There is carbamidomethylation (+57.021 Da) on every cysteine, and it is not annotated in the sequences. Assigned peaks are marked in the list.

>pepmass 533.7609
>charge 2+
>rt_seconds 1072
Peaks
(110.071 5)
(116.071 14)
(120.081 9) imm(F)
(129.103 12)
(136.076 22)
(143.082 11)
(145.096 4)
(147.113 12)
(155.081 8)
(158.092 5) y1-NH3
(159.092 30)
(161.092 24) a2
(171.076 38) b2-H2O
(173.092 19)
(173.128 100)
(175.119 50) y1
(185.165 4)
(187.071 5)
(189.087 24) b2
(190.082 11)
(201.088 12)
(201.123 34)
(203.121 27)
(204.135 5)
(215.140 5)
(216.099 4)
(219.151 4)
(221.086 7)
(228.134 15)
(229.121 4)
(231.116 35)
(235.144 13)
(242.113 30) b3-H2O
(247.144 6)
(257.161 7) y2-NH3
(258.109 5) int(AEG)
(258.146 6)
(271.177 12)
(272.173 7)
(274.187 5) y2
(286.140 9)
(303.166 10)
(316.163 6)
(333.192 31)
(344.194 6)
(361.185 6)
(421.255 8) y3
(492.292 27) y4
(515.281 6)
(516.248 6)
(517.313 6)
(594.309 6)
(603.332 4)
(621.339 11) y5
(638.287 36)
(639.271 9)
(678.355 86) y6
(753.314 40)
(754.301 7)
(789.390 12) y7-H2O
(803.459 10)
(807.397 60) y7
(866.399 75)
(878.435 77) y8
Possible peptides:
#1 STAEGEAFVR: 99%
PTMs: none
Calculated monoisotopic mass: 1065.5091 Da
Precursor mass error: -1.7 ppm
Explained intensity: 40%
Bonds covered: 8 of 9
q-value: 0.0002
Source protein: Periplakin (PPL, F1N2K8)
Position in protein: 678-687
Taxon: Bos taurus
Precursor neutral mass: 1065.507 Da
Order not fixed by the main ion series: S1-T2

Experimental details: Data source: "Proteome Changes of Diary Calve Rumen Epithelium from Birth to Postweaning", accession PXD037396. The sample is from Bos taurus. The peptides result from digestion with trypsin. Mass spectrometer Q Exactive HF, fragmentation HCD.